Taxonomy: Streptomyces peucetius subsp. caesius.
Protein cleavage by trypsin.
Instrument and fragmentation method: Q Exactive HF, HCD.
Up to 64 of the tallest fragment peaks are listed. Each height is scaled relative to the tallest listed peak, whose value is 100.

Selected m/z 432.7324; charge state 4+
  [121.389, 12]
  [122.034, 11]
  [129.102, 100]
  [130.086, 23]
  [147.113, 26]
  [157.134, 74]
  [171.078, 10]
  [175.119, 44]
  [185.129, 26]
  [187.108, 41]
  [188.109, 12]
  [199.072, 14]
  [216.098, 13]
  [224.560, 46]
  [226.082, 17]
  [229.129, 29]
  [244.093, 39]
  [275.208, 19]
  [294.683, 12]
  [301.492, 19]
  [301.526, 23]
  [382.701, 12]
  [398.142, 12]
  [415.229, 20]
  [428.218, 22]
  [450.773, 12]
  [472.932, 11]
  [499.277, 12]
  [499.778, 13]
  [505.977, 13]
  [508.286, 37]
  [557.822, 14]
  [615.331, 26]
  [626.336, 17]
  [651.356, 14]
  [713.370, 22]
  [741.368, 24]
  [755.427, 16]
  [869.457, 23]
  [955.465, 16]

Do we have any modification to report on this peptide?
No modifications to list.

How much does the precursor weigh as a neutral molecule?
1726.900 Da, which is the difference m/z − 1.00728 multiplied by 4.

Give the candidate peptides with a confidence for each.
ALNEADVDNNRGALKK
Est. probability: 99%

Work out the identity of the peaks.
129.102 y1-H2O, 130.086 y1-NH3, 147.113 y1, 157.134 a2, 185.129 b2, 275.208 y2, 428.218 b4, 450.773 y8^2, 499.277 y9-H2O^2, 499.778 y9-NH3^2, 508.286 y9^2, 557.822 y10^2, 615.331 y11^2